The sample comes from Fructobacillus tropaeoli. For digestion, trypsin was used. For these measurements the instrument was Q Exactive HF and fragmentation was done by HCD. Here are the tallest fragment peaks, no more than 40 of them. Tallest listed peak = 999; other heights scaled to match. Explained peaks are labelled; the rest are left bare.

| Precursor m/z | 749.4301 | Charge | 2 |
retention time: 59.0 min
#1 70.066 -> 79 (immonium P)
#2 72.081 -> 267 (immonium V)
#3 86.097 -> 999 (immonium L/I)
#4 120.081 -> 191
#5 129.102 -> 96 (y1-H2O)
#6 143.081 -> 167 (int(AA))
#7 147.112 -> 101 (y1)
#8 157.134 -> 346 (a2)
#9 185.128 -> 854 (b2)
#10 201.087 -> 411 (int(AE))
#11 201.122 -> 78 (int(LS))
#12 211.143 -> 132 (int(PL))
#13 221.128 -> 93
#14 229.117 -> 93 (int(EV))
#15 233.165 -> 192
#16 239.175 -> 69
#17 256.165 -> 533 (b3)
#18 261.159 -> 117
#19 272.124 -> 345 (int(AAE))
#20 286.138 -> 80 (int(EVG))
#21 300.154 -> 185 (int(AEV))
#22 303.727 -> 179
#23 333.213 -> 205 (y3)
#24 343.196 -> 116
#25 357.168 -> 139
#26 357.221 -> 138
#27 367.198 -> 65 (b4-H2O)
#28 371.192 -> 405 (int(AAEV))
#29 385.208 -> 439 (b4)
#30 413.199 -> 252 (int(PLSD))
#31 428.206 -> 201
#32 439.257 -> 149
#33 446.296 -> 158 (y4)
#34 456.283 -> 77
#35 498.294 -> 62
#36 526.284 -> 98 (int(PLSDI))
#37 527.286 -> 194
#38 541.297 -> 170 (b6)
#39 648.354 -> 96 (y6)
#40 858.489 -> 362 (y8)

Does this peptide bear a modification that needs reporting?
No.

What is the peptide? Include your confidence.
#1 IAAEVGVPLSDISVK	0.99

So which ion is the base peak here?
You are looking at immonium L/I at m/z 86.097, which corresponds to the immonium ion of leucine or isoleucine.